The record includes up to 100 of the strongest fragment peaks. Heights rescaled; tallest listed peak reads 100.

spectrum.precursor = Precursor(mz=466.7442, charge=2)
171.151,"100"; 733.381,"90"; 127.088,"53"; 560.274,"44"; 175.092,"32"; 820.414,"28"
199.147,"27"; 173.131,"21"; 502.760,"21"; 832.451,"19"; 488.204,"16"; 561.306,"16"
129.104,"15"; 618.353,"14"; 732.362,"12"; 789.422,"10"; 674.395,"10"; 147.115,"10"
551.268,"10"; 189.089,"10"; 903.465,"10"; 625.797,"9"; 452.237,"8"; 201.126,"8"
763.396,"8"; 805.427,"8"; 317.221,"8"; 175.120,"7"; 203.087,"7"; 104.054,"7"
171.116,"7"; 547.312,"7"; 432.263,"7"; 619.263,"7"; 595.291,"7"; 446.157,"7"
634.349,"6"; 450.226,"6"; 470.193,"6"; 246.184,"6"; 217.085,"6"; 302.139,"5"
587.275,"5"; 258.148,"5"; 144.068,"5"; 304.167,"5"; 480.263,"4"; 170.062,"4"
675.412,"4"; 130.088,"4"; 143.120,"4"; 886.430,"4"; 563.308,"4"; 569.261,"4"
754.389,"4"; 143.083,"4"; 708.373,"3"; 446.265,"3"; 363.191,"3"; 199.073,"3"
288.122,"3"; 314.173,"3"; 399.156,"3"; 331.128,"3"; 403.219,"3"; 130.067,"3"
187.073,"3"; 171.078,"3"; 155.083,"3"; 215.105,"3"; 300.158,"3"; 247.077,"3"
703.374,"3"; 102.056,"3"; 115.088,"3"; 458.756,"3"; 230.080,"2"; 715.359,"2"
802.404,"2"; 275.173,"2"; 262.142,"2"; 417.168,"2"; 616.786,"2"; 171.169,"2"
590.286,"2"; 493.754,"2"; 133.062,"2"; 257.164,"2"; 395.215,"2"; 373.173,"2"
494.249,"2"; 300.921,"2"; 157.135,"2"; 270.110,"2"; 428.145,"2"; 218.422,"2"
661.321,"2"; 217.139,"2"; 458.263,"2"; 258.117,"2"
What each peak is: 129.104 is y1-18 | 130.088 is y1-17 | 147.115 is y1 | 173.131 is a2 | 201.126 is b2 | 262.142 is y2 | 488.204 is y4-17 | 732.362 is y6
Putative peptide: SLINQDDK (0.90)
Modified residues: none
Theoretical neutral mass: 931.4611 Da
Precursor error: +13.7 ppm
Bond coverage: 3 of 7
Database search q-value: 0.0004
Observed mass: 931.474 Da
Probable second peptide in the scan: VVDATEAVK [z=2] - 199.147 is b2 | 246.184 is y2 | 314.173 is b3 | 317.221 is y3 | 446.265 is y4 | 547.312 is y5 | 618.353 is y6 | 733.381 is y7 | 832.451 is y8

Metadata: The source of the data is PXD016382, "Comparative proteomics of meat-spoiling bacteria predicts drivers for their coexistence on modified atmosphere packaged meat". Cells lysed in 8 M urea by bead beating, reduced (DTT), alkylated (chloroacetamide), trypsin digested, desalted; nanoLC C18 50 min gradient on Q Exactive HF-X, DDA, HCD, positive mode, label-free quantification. The sample: material: bacterial cells; medium: meat simulation medium; time: exponential growth phase. Enzyme used for proteolysis: trypsin. Mass spectrometer Q Exactive HF-X, fragmentation HCD.